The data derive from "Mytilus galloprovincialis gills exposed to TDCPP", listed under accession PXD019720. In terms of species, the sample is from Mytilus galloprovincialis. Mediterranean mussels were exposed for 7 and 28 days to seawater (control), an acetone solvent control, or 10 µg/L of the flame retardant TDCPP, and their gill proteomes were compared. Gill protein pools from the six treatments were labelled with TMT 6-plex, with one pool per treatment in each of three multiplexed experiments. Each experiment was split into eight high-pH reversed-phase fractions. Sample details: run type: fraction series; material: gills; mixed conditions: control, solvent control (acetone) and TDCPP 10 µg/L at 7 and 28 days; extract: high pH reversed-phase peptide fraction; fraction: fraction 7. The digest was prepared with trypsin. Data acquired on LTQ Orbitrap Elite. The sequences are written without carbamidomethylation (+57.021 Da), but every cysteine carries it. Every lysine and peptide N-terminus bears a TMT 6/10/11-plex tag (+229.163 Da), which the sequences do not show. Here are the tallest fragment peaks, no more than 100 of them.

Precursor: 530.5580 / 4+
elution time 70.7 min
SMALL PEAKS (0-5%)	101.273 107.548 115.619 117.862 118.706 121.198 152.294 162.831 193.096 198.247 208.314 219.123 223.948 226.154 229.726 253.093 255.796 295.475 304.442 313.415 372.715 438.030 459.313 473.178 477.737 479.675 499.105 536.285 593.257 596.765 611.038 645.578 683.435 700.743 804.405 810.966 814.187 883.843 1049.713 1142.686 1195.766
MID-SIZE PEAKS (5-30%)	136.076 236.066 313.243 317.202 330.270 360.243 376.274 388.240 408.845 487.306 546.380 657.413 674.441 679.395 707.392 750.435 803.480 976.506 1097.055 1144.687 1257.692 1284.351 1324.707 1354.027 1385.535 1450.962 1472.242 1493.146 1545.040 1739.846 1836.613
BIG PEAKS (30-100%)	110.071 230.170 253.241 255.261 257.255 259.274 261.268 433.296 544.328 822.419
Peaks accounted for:
376.274  y1
433.296  y2
546.380  y3
674.441  y4
803.480  y5
317.202  b1
388.240  b2
487.306  b3
544.328  b4
707.392  b5
822.419  b6
657.413  y4-NH3
804.405  b6-H2O
360.243  a2
459.313  a3
679.395  a5
253.093  int DH
473.178  int GYDH
110.071  immonium H
136.076  immonium Y
230.170  intact tag
First choice: SAVGYDHKEQLGK
Match confidence: 0.99
Modified residues: only the fixed ones
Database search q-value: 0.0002
Protein match: Cortactin (MGAL_10B060792, A0A8B6BP95)